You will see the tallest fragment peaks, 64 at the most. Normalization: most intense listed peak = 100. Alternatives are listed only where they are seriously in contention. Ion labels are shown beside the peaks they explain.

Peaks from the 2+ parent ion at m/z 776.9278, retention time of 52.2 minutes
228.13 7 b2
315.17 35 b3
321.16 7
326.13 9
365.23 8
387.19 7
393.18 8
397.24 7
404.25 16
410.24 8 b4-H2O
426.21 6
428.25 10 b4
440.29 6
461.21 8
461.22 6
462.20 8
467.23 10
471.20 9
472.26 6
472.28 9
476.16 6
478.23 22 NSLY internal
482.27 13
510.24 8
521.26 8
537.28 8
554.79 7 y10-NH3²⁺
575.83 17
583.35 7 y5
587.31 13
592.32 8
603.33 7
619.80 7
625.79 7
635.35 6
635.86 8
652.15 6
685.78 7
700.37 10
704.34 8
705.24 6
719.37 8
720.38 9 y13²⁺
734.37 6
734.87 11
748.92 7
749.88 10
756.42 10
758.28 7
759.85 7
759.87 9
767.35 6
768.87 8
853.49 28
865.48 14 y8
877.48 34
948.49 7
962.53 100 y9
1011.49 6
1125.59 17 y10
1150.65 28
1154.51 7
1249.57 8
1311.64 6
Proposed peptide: INSLYPPGQEPIPK [confident, 99%]
Mods: none; Formula: C72H113N17O21; Backbone bonds with an ion: 7 of 13; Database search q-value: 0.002; Source protein: Transgelin-3 (TAGLN3, Q9UI15); Position in protein: 66-79; Organism: Homo sapiens; Termini: one end was not made by the enzyme; Order taken from the database: P7-Q9, E10-K14

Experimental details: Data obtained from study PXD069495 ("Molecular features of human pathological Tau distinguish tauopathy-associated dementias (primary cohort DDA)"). The sample material stems from Homo sapiens. Recorded for this sample: material: cerebral cortex; clinical group: Alzheimer disease; extract: sarkosyl-insoluble fraction. Cleavage enzyme: trypsin. Mass spectrometer used: timsTOF Pro.